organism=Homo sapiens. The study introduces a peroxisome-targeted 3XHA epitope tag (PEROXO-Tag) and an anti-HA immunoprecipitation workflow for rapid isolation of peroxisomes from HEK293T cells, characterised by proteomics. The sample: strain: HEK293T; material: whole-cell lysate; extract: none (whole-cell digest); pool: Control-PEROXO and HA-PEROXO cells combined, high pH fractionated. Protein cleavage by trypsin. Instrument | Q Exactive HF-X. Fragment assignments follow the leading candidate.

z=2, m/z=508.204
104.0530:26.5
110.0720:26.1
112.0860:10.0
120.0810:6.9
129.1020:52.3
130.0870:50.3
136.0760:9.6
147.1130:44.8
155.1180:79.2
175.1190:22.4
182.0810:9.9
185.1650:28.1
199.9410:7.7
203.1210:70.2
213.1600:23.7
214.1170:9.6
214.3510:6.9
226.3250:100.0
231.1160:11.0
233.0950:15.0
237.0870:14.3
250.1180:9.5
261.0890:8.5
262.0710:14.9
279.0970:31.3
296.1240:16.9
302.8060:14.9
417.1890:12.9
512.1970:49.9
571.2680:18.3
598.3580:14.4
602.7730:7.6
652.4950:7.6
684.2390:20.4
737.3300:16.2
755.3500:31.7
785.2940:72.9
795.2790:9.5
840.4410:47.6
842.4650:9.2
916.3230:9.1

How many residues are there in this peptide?
9 residues in total.

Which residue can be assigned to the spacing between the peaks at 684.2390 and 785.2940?
Difference 101.0550, in line with threonine (T) (residue mass 101.0477).

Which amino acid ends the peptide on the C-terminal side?
Arginine (R).

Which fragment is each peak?
175.1190 → y1 +R
512.1970 → y4 +SC(mmts)T
684.2390 → y6 +GD
785.2940 → y7 +T
916.3230 → y8 +M
231.1160 → b2 +VM
203.1210 → a2
104.0530 → imm. M
112.0860 → imm. R-NH3

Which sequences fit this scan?
VMTGDSC(mmts)TR
P(correct): 99%
Alternative assignments: none found

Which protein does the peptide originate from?
Cytoplasmic tRNA 2-thiolation protein 2 (CTU2, Q2VPK5), residues 262 to 270.

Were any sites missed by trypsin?
It has none.

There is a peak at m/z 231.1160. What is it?
Identity of m/z 231.1160: b2 - the first 2 residues (VM), charge 1+.

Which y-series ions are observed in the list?
y1, y4, y6, y7 and y8.